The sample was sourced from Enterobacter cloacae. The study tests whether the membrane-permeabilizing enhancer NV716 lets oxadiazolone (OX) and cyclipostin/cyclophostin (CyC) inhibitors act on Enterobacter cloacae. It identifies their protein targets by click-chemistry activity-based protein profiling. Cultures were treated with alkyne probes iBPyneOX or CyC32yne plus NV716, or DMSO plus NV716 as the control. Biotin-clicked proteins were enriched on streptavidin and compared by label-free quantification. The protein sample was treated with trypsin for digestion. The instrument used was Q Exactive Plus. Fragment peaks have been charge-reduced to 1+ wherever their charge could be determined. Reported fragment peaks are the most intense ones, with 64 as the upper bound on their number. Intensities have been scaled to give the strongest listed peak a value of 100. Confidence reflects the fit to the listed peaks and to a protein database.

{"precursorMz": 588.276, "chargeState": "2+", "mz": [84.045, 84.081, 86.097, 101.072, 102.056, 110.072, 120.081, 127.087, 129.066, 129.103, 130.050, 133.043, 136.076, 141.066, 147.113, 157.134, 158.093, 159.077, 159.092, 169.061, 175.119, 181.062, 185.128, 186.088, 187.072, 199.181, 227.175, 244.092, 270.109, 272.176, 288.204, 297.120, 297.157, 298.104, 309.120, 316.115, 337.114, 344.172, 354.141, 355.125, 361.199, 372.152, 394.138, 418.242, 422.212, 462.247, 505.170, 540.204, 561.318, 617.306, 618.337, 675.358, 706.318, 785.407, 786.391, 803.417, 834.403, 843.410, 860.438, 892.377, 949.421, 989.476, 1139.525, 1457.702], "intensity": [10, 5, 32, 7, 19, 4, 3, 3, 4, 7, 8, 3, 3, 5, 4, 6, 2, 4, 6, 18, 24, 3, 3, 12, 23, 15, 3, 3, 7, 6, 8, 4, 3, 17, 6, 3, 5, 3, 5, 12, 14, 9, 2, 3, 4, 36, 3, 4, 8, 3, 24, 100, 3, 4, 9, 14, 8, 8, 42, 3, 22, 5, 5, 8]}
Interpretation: EGEGQGGVTWR
Est. probability: 0.99
Mods: none | Chemical formula: C49H74N16O18 | Calculated mass: 1174.5367 Da | Cleavages seen: 9 of 10 | Neutral mass: 1174.537 Da
Ion assignments:
| m/z | ion |
|---|---|
| 675.36 | y6 |
| 860.44 | y8 |
| 462.25 | y3 |
| 175.12 | y1 |
| 618.34 | y5 |
| 187.07 | b2 |
| 102.06 | a1 |
| 169.06 | b2-H2O |
| 298.10 | b3-H2O |
| 803.42 | y7 |
| 361.20 | y2 |
| 186.09 | internal-GQ |
| 355.13 | b4-H2O |
| 84.05 | E-H2O immonium |
| 372.15 | internal-GEGQ |
| 786.39 | y7-NH3 |
| 561.32 | y4 |
| 843.41 | y8-NH3 |
| 101.07 | Q immonium |
| 159.09 | W immonium |
| 989.48 | y9 |
| 540.20 | b6-H2O |
| 785.41 | y7-H2O |
| 159.08 | a2 |
| 422.21 | y8-NH3++ |
| 316.12 | b3 |
| 244.09 | internal-GEG |
| 344.17 | y2-NH3 |
| 158.09 | y1-NH3 |